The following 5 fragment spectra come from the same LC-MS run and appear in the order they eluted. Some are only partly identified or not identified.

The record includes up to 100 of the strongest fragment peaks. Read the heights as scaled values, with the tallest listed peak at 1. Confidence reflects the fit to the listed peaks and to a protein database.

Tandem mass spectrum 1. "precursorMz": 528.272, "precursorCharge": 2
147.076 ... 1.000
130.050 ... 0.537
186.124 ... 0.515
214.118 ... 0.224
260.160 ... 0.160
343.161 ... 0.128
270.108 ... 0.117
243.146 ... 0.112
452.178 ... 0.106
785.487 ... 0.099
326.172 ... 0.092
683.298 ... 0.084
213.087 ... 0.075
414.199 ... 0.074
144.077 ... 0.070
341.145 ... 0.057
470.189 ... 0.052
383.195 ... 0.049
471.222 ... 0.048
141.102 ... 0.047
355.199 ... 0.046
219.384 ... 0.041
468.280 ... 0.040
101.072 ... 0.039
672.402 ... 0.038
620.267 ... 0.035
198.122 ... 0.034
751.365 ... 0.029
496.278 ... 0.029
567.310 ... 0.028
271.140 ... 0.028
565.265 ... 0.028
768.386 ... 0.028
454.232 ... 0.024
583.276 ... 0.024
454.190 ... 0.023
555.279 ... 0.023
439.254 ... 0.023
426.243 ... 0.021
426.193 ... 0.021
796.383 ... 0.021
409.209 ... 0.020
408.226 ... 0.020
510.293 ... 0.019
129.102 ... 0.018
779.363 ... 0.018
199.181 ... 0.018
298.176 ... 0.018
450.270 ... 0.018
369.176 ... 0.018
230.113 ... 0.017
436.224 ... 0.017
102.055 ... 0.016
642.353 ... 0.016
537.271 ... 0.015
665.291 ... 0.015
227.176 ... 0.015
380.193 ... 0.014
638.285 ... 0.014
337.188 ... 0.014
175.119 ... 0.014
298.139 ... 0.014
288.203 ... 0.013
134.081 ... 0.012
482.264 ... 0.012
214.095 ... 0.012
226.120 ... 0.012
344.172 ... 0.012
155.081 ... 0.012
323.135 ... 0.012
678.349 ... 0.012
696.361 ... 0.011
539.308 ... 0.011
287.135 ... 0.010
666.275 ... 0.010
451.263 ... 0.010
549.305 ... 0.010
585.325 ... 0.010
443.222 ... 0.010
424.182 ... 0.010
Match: [+57.0215]-GVEAGPDLLQ
How sure: moderate, 70%
Lower-ranked matches: anything else (very low, 30%)
Measured neutral mass: 1054.529 Da
Marked peaks:
m/z 147.076: y1
m/z 130.050: y1-NH3
m/z 186.124: a2
m/z 214.118: b2
m/z 260.160: y2
m/z 343.161: b3
m/z 270.108: int. GPD
m/z 326.172: int. PDL
m/z 683.298: b7
m/z 213.087: int. PD
m/z 414.199: b4
m/z 341.145: int. AGPD
m/z 383.195: int. GPDL
m/z 471.222: b5
m/z 101.072: immonium Q
m/z 567.310: y5-H2O
m/z 768.386: a8
m/z 439.254: int. PDLL
m/z 796.383: b8
m/z 199.181: int. LL-CO
m/z 102.055: immonium E
m/z 665.291: b7-H2O
m/z 227.176: int. LL
m/z 226.120: int. AGP
m/z 155.081: int. GP
m/z 696.361: y7-NH3
m/z 585.325: y5
m/z 443.222: a5

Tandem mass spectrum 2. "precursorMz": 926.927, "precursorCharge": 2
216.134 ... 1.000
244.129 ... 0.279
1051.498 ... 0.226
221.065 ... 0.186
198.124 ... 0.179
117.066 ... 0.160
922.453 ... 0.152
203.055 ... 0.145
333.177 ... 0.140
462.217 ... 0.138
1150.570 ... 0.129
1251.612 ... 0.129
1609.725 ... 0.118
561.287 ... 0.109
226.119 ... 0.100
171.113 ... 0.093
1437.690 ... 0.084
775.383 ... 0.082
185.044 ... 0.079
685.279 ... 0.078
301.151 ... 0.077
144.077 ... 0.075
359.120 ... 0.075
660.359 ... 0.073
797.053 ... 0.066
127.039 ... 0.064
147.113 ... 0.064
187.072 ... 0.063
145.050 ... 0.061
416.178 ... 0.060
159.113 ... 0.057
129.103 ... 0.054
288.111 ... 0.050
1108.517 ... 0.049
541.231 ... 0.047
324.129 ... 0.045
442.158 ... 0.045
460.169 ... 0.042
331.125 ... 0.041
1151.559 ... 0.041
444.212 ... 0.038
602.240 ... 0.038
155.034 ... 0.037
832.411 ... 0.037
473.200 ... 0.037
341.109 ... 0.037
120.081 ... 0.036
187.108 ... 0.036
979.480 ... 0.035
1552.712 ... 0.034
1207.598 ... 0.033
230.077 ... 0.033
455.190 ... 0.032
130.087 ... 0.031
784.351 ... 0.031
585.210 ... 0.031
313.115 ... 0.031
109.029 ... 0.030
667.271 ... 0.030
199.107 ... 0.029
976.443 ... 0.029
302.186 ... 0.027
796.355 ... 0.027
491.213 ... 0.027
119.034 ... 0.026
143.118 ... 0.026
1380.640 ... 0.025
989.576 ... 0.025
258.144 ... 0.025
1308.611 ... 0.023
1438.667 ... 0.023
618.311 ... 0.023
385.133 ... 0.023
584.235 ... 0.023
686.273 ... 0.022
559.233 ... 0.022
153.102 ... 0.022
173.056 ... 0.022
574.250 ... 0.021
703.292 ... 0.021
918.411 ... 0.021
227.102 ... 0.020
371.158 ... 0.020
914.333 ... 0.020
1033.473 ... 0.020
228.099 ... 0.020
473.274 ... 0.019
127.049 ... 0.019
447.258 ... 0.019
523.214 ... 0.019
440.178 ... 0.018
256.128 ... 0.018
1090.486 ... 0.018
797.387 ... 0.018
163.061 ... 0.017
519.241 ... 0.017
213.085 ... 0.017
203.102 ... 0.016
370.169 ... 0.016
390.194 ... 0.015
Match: [+57.0215]-SVGDGETVEFDVVEGEK
How sure: low, 60%
Lower-ranked matches: anything else (low, 40%)
Measured neutral mass: 1851.839 Da
Marked peaks:
m/z 216.134: a2
m/z 244.129: b2
m/z 1051.498: y9
m/z 117.066: a1
m/z 922.453: y8
m/z 333.177: y3
m/z 462.217: y4
m/z 1150.570: y10
m/z 1251.612: y11
m/z 1609.725: y15
m/z 561.287: y5
m/z 226.119: b2-H2O
m/z 1437.690: y13
m/z 775.383: y7
m/z 685.279: b7-H2O
m/z 301.151: b3
m/z 359.120: int. GDGE
m/z 660.359: y6
m/z 147.113: y1
m/z 187.072: int. GE
m/z 416.178: b4
m/z 129.103: y1-H2O
m/z 444.212: y4-H2O
m/z 602.240: b6
m/z 473.200: b5
m/z 120.081: immonium F
m/z 1552.712: y14
m/z 230.077: int. GDG
m/z 455.190: b5-H2O
m/z 130.087: y1-NH3
m/z 784.351: b8-H2O
m/z 796.355: y15-H2O 2+
m/z 491.213: int. VEFD
m/z 1380.640: y12
m/z 258.144: y2-H2O
m/z 584.235: b6-H2O
m/z 173.056: int. GD
m/z 574.250: a6
m/z 703.292: b7
m/z 918.411: prec-NH3 2+
m/z 1033.473: y9-H2O

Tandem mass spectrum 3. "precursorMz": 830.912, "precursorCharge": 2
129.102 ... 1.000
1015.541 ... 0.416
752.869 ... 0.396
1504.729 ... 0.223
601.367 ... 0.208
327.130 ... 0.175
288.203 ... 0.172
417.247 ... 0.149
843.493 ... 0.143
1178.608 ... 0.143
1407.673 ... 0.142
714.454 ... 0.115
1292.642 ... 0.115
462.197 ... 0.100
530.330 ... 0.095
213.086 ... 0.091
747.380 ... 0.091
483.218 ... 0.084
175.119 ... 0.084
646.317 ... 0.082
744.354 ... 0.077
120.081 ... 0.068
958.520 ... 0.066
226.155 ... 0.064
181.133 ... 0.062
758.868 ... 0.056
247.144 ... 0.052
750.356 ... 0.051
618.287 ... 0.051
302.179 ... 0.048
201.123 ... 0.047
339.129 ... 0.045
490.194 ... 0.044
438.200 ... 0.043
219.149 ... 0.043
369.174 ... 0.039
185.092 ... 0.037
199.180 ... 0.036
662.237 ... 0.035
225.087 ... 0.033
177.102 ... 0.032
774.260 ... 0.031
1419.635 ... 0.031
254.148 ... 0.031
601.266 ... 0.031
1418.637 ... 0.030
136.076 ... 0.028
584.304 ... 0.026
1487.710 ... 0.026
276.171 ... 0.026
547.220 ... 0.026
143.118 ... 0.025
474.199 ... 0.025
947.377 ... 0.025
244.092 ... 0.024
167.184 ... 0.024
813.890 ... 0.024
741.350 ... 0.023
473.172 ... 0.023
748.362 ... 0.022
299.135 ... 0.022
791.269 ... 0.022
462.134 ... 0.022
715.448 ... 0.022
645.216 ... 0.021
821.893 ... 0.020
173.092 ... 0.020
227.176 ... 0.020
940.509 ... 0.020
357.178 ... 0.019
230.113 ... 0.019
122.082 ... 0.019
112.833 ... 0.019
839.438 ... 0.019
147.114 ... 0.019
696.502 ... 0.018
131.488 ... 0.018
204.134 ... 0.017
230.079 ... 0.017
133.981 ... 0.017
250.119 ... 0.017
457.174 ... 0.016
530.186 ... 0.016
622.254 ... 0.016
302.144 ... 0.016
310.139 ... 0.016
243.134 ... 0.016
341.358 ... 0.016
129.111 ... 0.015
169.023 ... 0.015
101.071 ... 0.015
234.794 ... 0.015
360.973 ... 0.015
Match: [+57.0215]-VPDNYGDEIAIELR
How sure: high, 85%
Lower-ranked matches: anything else (very low, 15%)
Explained intensity: 70%
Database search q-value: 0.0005
Source protein: Regulator of nonsense transcripts 1 (UPF1, Q92900)
Species: Homo sapiens
Measured neutral mass: 1659.809 Da
Marked peaks:
m/z 129.102: a1
m/z 1015.541: y9
m/z 752.869: y13 2+
m/z 1504.729: y13
m/z 601.367: y5
m/z 327.130: int. PDN
m/z 288.203: y2
m/z 417.247: y3
m/z 843.493: y7
m/z 1178.608: y10
m/z 1407.673: y12
m/z 714.454: y6
m/z 1292.642: y11
m/z 530.330: y4
m/z 213.086: int. PD
m/z 483.218: b4
m/z 175.119: y1
m/z 744.354: y13-NH3 2+
m/z 958.520: y8
m/z 226.155: a2
m/z 490.194: int. PDNY
m/z 369.174: b3
m/z 185.092: int. PD-CO
m/z 662.237: int. PDNYGD
m/z 254.148: b2
m/z 136.076: immonium Y
m/z 1487.710: y13-NH3
m/z 947.377: b8
m/z 940.509: y8-H2O
m/z 230.079: int. DN
m/z 243.134: int. EI

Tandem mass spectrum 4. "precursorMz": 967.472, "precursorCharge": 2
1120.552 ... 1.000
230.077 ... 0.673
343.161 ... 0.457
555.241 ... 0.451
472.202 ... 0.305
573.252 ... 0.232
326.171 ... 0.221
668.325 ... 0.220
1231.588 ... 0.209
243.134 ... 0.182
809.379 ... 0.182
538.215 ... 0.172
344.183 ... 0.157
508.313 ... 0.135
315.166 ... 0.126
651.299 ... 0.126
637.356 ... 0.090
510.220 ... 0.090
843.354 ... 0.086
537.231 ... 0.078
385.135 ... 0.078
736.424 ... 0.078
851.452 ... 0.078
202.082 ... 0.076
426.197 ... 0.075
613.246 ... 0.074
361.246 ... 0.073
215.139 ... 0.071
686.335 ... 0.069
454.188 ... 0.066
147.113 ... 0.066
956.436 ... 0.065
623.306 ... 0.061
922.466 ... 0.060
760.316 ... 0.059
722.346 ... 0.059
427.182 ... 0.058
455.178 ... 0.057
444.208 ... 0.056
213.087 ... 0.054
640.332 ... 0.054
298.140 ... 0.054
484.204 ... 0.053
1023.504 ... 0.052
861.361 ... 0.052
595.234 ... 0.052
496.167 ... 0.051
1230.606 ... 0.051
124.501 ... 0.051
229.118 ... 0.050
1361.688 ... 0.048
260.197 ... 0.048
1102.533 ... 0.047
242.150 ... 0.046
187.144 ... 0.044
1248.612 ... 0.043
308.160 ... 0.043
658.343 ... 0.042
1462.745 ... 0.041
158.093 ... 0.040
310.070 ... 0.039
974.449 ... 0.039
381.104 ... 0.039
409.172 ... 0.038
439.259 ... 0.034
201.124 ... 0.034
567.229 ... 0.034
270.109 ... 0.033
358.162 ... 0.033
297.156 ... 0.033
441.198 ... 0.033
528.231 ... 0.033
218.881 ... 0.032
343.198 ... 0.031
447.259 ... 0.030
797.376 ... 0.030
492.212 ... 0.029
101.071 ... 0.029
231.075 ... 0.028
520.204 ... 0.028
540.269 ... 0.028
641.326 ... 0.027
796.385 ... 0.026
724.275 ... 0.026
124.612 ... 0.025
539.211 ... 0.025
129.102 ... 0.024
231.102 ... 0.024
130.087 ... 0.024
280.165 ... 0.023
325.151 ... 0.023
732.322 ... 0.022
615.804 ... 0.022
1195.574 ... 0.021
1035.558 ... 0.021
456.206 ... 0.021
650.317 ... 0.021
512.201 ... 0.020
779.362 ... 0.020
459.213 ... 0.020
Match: [+57.0215]-GDLETLQPGDDVEFTIK
How sure: low, 60%
Lower-ranked matches: GD[+57.0215]LETLQPGDDVEFTIK (very low, 10%); anything else (very low, 30%)
The fragments leave the site open.
Measured neutral mass: 1932.929 Da
Marked peaks for the leading candidate:
m/z 1120.552: y10
m/z 230.077: b2
m/z 343.161: b3
m/z 555.241: b5-H2O
m/z 472.202: b4
m/z 573.252: b5
m/z 326.171: int. LET-H2O
m/z 668.325: b6-H2O
m/z 1231.588: y11-NH3
m/z 243.134: int. LE
m/z 344.183: int. LET
m/z 508.313: y4
m/z 315.166: a3
m/z 637.356: y5
m/z 385.135: int. PGDD
m/z 736.424: y6
m/z 851.452: y7
m/z 202.082: a2
m/z 613.246: int. PGDDVE
m/z 361.246: y3
m/z 215.139: int. TL
m/z 686.335: b6
m/z 147.113: y1
m/z 444.208: a4
m/z 484.204: int. PGDDV
m/z 1023.504: y9
m/z 1230.606: y11-H2O
m/z 229.118: int. DL
m/z 1361.688: y12
m/z 260.197: y2
m/z 1102.533: y10-H2O
m/z 242.150: int. LQ
m/z 187.144: int. TL-CO
m/z 1248.612: y11
m/z 658.343: a6
m/z 1462.745: y13
m/z 201.124: int. DL-CO
m/z 270.109: int. PGD
m/z 358.162: int. DLE
m/z 343.198: int. TLQ
m/z 101.071: immonium Q
m/z 129.102: y1-H2O
m/z 130.087: y1-NH3
m/z 325.151: b3-H2O
m/z 615.804: y11-H2O 2+

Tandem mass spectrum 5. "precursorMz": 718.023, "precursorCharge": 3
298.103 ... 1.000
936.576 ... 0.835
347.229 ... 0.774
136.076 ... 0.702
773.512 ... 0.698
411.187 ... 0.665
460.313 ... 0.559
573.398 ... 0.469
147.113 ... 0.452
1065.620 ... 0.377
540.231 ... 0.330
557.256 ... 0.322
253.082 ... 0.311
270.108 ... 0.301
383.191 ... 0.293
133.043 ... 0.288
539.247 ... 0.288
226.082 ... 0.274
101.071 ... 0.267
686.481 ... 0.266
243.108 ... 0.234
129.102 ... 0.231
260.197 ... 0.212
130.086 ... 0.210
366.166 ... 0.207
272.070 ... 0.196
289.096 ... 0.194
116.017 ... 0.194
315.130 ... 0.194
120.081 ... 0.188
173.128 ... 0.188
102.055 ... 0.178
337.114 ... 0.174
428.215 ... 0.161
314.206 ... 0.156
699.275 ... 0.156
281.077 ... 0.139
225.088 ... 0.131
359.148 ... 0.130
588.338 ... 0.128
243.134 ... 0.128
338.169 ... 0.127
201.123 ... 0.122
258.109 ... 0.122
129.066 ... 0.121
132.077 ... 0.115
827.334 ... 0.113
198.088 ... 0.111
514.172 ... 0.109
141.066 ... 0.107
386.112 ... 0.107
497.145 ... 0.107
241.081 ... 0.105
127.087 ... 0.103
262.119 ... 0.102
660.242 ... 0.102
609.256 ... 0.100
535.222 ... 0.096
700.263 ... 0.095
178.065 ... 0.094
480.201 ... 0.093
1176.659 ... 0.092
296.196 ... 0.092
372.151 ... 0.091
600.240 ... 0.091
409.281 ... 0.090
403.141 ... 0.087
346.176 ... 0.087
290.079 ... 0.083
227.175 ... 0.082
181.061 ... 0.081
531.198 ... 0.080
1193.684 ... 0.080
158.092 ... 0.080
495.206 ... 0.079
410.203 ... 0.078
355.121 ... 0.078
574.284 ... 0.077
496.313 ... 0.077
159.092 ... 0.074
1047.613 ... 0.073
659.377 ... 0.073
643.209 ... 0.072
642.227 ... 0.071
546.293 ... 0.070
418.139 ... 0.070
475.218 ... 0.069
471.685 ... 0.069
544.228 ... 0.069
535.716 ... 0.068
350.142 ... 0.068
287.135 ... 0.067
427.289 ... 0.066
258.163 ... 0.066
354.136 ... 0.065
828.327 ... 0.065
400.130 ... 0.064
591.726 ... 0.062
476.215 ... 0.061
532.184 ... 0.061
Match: QE[+57.0215]IEC[+57.0215]QNQEYSLLLSIK
How sure: moderate, 75%
Lower-ranked matches: anything else (very low, 25%)
Measured neutral mass: 2151.047 Da
Marked peaks:
m/z 298.103: b2-NH3
m/z 936.576: y8
m/z 347.229: y3
m/z 136.076: immonium Y
m/z 773.512: y7
m/z 411.187: b3-NH3
m/z 460.313: y4
m/z 573.398: y5
m/z 147.113: y1
m/z 1065.620: y9
m/z 540.231: b4-NH3
m/z 557.256: b4
m/z 133.043: immonium C(cam)
m/z 539.247: b4-H2O
m/z 101.071: a1
m/z 686.481: y6
m/z 243.108: int. QN
m/z 129.102: y1-H2O
m/z 260.197: y2
m/z 130.086: y1-NH3
m/z 272.070: int. EC[+57.0215]-H2O
m/z 289.096: int. C[+57.0215]Q
m/z 315.130: b2
m/z 173.128: int. SL-CO
m/z 102.055: immonium E
m/z 428.215: b3
m/z 314.206: int. SLL
m/z 699.275: b5-H2O
m/z 588.338: y10-H2O 2+
m/z 243.134: int. IE
m/z 201.123: int. SL
m/z 258.109: int. QE
m/z 827.334: b6-H2O
m/z 700.263: b5-NH3
m/z 1176.659: y10-NH3
m/z 296.196: int. SLL-H2O
m/z 372.151: int. NQE
m/z 403.141: int. C[+57.0215]QN
m/z 290.079: int. EC[+57.0215]
m/z 227.175: int. LL
m/z 531.198: int. C[+57.0215]QNQ
m/z 1193.684: y10
m/z 410.203: b3-H2O
m/z 1047.613: y9-H2O
m/z 418.139: int. EC[+57.0215]Q
m/z 287.135: a2
m/z 427.289: int. SLLL
m/z 828.327: b6-NH3
m/z 400.130: int. EC[+57.0215]Q-H2O
m/z 532.184: int. EC[+57.0215]QN

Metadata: The analysed material came from Homo sapiens. The study maps RNA-binding proteins (the RBPome) of primary T helper cells by UV crosslinking followed by oligo-dT RNA interactome capture and orthogonal organic phase separation. This human RNA interactome capture subset compares UV-crosslinked with non-crosslinked CD4+ T cell blasts cultured under TH0 conditions from separate donors, plus one induced regulatory T cell sample. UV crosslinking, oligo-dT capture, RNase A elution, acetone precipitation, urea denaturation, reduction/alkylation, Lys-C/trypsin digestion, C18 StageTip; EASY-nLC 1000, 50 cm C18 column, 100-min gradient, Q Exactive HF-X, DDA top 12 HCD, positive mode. The sample: material: CD4+ T helper cells (TH0 culture); treatment: UV crosslinking; extract: oligo-dT RNA interactome capture eluate, RNase treated. Proteins were proteolysed with trypsin. Dissociation method: HCD.